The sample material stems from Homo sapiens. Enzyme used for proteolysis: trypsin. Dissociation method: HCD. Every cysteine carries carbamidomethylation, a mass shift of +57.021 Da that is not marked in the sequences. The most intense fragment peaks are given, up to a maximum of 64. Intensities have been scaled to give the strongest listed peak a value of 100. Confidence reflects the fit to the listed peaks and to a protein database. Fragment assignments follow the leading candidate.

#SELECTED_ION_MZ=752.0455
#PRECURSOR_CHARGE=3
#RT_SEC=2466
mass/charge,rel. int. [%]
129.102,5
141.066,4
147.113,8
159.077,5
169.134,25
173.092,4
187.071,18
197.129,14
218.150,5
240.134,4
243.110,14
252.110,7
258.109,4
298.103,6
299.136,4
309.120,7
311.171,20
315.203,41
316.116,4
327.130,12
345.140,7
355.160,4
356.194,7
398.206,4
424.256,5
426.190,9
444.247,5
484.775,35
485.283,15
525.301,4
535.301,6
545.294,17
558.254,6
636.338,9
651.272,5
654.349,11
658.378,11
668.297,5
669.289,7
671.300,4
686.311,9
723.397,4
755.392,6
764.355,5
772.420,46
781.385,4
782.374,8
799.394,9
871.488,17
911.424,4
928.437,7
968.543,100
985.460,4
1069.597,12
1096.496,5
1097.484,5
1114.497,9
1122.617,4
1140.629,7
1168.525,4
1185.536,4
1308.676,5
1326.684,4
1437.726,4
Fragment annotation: y1 +K (147.11), y2 +A (218.15), y3 +P (315.20), y4 +E (444.25), y5 +T (545.29), y6 +L (658.38), y7 +N (772.42), y8 +V (871.49), y9 +P (968.54), y9++ (484.78), y10 +T (1069.60), y10++ (535.30), y11 +A (1140.63), y13 +GE (1326.68), b2 +AD (187.07), b4 +GT (345.14), b6 +VN (558.25), b7 +Q (686.31), b8 +I (799.39), b9 +E (928.44), b10 +G (985.46), b11 +E (1114.50), b12 +A (1185.54), y1-H2O (129.10), y7-NH3 (755.39), y11-H2O (1122.62), y13-H2O (1308.68), y14-H2O (1437.73), b4-H2O (327.13), b7-H2O (668.30), b7-NH3 (669.29), b8-H2O (781.39), b8-NH3 (782.37), b11-H2O (1096.50), b11-NH3 (1097.48), a2 (159.08), int(PV-CO) (169.13), int(AT) (173.09), int(PV) (197.13), int(NQ) (243.11), int(GEA) (258.11), int(EGE-H2O) (298.10), int(PVN) (311.17), int(EGE) (316.12), int(NQI) (356.19), int(PVNL) (424.26), int(PVNLT) (525.30), int(PVNLTE) (654.35)
Top candidate: ADGTVNQIEGEATPVNLTEPAK
Probability: 99%
Modifications: none
Calculated monoisotopic mass: 2253.1125 Da
Precursor error: +1.0 ppm
Protein's organism: Homo sapiens
Order not fixed by the main ion series: A1-D2, G3-T4, V5-N6